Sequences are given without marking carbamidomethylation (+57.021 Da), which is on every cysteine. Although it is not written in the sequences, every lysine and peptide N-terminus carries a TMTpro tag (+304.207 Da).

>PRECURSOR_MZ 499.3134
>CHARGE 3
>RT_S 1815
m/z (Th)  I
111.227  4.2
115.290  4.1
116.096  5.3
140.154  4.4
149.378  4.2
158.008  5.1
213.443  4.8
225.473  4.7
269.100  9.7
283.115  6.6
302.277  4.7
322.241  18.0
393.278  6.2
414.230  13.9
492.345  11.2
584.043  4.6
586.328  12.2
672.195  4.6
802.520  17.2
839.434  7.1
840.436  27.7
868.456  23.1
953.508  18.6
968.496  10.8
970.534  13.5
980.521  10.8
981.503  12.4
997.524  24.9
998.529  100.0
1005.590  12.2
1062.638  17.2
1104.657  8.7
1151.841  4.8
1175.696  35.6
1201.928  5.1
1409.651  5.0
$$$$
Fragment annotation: 1005.59 [z6], 1104.66 [z7 +V], 393.28 [c1 +A], 492.35 [c2 +V], 802.52 [c5 +RPG], 1062.64 [c7 +YP]
Potential peptides:
* AVRPGYPK - 98%
Modifications: only the fixed ones; Chemical formula: C57[13C]14H116N14[15N]4O16; Monoisotopic mass: 1494.9168 Da; Matched intensity: 15%; Bonds covered: 4 of 7

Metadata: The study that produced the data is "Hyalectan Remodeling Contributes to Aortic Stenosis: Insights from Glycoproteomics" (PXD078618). Sampled organism(s): Homo sapiens. Sample conditions: material: aortic valve leaflet; extract: guanidine HCl extract, glycopeptide enriched (HILIC-Z); multiplexed groups: control valve, noncalcified and calcified regions of diseased valve, pooled reference. Proteolytic enzyme: trypsin. Instrument = Orbitrap Ascend; fragmentation = EThcD.